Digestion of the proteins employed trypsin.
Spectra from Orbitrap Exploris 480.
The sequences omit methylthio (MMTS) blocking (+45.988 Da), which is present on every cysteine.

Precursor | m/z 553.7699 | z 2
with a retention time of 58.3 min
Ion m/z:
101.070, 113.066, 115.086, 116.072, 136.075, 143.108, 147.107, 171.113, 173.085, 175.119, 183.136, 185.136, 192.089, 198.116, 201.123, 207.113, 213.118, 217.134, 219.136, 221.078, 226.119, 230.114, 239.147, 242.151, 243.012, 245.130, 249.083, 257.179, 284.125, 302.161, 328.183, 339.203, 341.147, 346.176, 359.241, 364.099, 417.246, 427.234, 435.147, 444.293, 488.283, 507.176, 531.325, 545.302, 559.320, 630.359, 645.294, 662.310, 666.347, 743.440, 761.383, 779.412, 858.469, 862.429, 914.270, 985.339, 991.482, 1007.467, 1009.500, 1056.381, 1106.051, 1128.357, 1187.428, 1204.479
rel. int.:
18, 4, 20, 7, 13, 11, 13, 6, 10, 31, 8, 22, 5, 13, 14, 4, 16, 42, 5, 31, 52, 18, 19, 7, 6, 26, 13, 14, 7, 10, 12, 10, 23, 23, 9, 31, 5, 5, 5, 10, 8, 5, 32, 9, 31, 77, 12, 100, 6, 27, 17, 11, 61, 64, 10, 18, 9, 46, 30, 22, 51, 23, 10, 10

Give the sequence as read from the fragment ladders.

The 2+ precursor ion, m/z 553.7699, has neutral mass 1105.525 Da.

y ladder from the C-terminus, baseline water + proton = 19.018:
y1 175.119: +156.101 = R
y3 359.241: +184.122 = a gap that fits A + L/I (order open)
y4 488.283: +129.042 = E
y5 559.320: +71.037 = A
y6 630.359: +71.039 = A
y7 743.440: +113.081 = L/I
y8 858.469: +115.029 = D
y9 1007.467: +148.998 = C(+45.99)
Delta mass, final y ion to intact peptide (MH+): 99.07 = V

From these steps alone: VCDLAAE(184.122 Da)R. L is written for L/I.

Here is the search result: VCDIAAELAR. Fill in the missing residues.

184.122: LA, 184.121 by calculation
Whole peptide: calculated 1105.526 Da, measured 1105.525.

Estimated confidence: 0.99
Explained peaks: 630.359 = y6 | 858.469 = y8 | 1007.467 = y9 | 221.078 = a2 | 175.119 = y1 | 559.320 = y5 | 364.099 = b3 | 743.440 = y7 | 359.241 = y3 | 488.283 = y4